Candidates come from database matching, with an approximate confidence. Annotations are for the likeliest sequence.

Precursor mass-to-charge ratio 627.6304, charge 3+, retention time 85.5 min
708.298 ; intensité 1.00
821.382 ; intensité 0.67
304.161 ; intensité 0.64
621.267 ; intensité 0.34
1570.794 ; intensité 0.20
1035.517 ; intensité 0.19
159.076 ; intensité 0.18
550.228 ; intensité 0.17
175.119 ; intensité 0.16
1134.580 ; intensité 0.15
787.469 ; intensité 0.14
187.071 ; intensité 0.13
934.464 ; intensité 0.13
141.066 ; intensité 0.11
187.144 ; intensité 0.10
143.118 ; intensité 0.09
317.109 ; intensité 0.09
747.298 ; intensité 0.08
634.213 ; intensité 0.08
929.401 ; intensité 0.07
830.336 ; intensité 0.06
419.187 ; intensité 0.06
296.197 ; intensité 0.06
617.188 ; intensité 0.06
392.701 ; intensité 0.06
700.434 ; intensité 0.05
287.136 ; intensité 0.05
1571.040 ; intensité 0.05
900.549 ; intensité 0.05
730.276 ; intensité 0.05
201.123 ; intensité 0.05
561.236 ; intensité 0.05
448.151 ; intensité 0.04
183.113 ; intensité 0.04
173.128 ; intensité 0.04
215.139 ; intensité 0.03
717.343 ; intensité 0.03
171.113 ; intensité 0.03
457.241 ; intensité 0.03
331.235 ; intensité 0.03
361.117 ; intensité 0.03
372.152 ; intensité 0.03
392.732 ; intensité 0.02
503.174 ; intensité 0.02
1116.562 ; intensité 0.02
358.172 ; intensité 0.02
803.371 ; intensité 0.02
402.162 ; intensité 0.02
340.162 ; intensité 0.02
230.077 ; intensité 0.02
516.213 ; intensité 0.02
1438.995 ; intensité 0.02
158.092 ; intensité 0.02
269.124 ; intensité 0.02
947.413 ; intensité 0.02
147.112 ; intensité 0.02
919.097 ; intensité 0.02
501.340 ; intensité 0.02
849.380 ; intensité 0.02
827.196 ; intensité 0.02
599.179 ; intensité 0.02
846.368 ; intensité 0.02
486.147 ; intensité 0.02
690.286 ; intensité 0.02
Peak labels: 175.119 (y1 +R), 304.161 (y2 +E), 419.187 (y3 +D), 550.228 (y4 +M), 621.267 (y5 +A), 708.298 (y6 +S), 821.382 (y7 +L), 934.464 (y8 +I), 1035.517 (y9 +T), 1134.580 (y10 +V), 187.071 (b2 +GE), 503.174 (b5 +SDN), 634.213 (b6 +M), 747.298 (b7 +I), 846.368 (b8 +V), 947.413 (b9 +T), 158.092 (y1-NH3), 287.136 (y2-NH3), 402.162 (y3-NH3), 690.286 (y6-H2O), 803.371 (y7-H2O), 1116.562 (y10-H2O), 486.147 (b5-NH3), 617.188 (b6-NH3), 730.276 (b7-NH3), 929.401 (b9-H2O), 159.076 (a2), 173.128 (internal VT-CO), 183.113 (internal VT-H2O), 187.144 (internal TI-CO), 201.123 (internal VT), 215.139 (internal TI), 230.077 (internal DN), 317.109 (internal SDN), 361.117 (internal DNM), 448.151 (internal SDNM)
First choice: GESDNMIVTILSAMDER (almost certain, 99%)
Elemental formula: C76H129N21O30S2 | Calculated mass: 1879.8656 Da | Mass error: +2.0 ppm | Matched intensity: 79% | Bonds covered: 13 of 16 | Organism: Schistosoma mansoni | Measured neutral mass: 1879.869 Da | Residues the ladder does not order: G1-E2, S3-N5
Another precursor seems to contribute: GLSFAENFLLSGAAAVIAK, 3+, precursor 627.02. Ions: 147.112 (y1), 171.113 (b2), 331.235 (y3), 501.340 (y5), 700.434 (y8), 787.469 (y9), 900.549 (y10)

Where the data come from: Sample source (organism): Schistosoma mansoni. The sample: material: esophageal fragment; time: adult, 45 days after mouse infection. enzyme=trypsin.